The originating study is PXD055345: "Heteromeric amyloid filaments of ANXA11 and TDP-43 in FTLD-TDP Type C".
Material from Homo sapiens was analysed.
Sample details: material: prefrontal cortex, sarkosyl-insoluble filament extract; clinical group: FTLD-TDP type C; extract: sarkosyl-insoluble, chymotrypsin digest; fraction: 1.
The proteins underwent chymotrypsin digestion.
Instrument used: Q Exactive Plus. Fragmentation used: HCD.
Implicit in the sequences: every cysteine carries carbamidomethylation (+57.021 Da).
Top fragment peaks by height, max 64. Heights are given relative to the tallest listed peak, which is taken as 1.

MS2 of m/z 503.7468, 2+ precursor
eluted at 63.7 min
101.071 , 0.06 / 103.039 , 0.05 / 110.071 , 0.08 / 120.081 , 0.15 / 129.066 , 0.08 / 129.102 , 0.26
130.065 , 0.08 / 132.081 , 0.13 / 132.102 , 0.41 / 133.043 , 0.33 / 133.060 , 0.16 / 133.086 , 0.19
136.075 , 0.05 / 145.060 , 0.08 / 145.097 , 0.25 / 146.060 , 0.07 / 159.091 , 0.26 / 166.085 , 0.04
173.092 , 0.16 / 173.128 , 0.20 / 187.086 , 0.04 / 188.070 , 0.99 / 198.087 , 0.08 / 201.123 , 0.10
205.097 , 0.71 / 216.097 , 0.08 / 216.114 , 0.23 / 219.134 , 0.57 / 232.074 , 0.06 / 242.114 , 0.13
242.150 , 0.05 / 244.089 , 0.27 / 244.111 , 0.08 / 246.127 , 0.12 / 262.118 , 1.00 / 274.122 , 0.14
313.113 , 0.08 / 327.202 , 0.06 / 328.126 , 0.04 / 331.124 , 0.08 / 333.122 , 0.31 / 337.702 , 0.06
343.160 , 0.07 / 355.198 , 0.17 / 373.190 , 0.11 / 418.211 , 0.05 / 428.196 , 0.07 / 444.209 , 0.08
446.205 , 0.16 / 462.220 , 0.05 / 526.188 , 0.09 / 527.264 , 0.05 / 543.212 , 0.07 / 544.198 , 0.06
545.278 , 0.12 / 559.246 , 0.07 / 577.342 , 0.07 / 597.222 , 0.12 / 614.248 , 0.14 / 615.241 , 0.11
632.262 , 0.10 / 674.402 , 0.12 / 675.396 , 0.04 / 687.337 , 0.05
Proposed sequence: TACLVDQSL (very high)
Molecular formula: C41H71N11O16S; Error: -1.0 ppm; Intensity explained: 30%; Bond coverage: 6 of 8; Species: Homo sapiens; Measured neutral mass: 1005.479 Da; Residues the ladder does not order: T1-A2, D6-Q7
Marked peaks: 219.134 is y(2) | 132.102 is y(1) | 133.043 is imm. C(cam) | 333.122 is b(3) | 145.097 is a(2) | 173.092 is b(2) | 446.205 is b(4) | 545.278 is b(5) | 373.190 is int(CLV) | 201.123 is y(2)-H2O | 331.124 is int(DQS) | 444.209 is y(4)-H2O | 313.113 is int(DQS-H2O) | 428.196 is b(4)-H2O | 343.160 is int(VDQ) | 101.071 is imm. Q | 418.211 is a(4) | 462.220 is y(4) | 527.264 is b(5)-H2O